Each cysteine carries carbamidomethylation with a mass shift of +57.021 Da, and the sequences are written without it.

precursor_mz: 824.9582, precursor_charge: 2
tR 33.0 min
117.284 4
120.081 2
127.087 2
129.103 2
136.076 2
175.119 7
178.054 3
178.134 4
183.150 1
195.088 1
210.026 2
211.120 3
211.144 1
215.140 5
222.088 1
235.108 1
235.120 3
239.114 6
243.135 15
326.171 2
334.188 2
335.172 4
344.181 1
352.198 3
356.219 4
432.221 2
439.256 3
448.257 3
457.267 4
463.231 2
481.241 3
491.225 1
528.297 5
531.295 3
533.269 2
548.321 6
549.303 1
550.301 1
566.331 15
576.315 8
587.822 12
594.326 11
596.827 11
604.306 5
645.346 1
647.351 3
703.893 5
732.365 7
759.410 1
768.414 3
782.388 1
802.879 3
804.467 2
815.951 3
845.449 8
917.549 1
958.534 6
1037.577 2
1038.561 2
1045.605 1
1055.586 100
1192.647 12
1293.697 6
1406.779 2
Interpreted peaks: y1 +R 175.119, y4 +GAE 432.221, y5 +T 533.269, y6 +A 604.306, y7 +Q 732.365, y8 +L 845.449, y9 +L 958.534, y10 +P 1055.586, y10²⁺ 528.297, y11 +H 1192.647, y11²⁺ 596.827, y12 +T 1293.697, y12²⁺ 647.351, y13 +L 1406.779, y13²⁺ 703.893, y14²⁺ +E 768.414, b2 +IE 243.135, b3 +L 356.219, b4 +T 457.267, b5 +H 594.326, b7 +PL 804.467, b8 +L 917.549, b9 +Q 1045.605, y10-H2O 1037.577, y10-NH3 1038.561, y11-H2O²⁺ 587.822, y14-H2O²⁺ 759.410, b4-H2O 439.256, b5-H2O 576.315, a2 215.140, a5 566.331, precursor-H2O²⁺ 815.951, internal PL-CO 183.150, internal TH-CO 211.120, internal PL 211.144, internal HP 235.120, internal TH 239.114, internal ELT-H2O 326.171, internal LTH-H2O 334.188, internal ELT 344.181, internal LTH 352.198, internal ELTH 481.241
Match: IELTHPLLQATGAER
Match confidence: very strong
Close rivals: none
PTMs: none
Elemental formula: C72H121N21O23
Theoretical neutral mass: 1647.8944 Da
Backbone bonds with an ion: 12 of 14
Protein: Putative Outer membrane efflux protein (NITINOP_0492, A0A0S4KM01)
Residues: 46-60
Organism: Candidatus Nitrospira
Measured neutral mass: 1647.902 Da

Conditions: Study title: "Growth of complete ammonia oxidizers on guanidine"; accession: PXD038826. The specimen is from Candidatus Nitrospira inopinata. Protease for the digest: trypsin. The spectra come from Q Exactive HF, and fragmentation was by HCD.